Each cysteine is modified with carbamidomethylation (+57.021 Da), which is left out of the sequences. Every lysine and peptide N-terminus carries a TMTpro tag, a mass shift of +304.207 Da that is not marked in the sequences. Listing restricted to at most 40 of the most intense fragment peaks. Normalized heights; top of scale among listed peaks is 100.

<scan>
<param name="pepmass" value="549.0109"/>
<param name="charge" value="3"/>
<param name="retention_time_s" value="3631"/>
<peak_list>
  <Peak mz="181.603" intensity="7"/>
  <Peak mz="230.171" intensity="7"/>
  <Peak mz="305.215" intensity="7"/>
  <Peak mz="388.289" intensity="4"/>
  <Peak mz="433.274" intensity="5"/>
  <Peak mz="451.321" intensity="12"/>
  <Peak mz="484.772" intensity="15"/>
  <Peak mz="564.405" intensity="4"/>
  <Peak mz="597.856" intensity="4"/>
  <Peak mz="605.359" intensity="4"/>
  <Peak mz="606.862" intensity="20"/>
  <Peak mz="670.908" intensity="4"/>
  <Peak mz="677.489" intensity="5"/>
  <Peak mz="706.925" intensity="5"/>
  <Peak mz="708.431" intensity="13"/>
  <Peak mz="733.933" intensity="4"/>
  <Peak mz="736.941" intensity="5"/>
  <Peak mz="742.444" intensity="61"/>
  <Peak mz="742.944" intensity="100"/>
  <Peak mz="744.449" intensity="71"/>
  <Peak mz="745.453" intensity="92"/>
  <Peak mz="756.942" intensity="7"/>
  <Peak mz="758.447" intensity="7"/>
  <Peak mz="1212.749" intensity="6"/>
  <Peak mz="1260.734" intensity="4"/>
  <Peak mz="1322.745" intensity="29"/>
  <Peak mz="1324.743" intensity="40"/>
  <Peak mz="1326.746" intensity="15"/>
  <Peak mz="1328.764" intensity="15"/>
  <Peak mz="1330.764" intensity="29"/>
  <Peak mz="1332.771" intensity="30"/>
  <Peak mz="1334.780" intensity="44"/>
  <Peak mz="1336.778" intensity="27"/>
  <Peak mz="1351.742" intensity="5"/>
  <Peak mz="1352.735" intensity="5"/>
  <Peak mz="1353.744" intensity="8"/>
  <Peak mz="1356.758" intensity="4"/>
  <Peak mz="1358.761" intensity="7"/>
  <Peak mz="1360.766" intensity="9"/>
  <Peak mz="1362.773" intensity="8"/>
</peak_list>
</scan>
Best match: QTALVELLK plus a sodium ion in place of a proton (+21.982 Da), site not determined
ID confidence: 40%
Alternative assignments: anything else - 60%
Identified fragments:
y1	451.321
whole tag	305.215
y8	1212.749
b1	433.274
y3	677.489
b3	605.359
y2	564.405

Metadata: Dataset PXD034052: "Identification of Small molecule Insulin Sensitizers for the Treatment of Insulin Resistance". The biological source of the sample is Mus musculus. Protein cleavage by trypsin. Precursors were fragmented using HCD; instrument: Orbitrap Eclipse.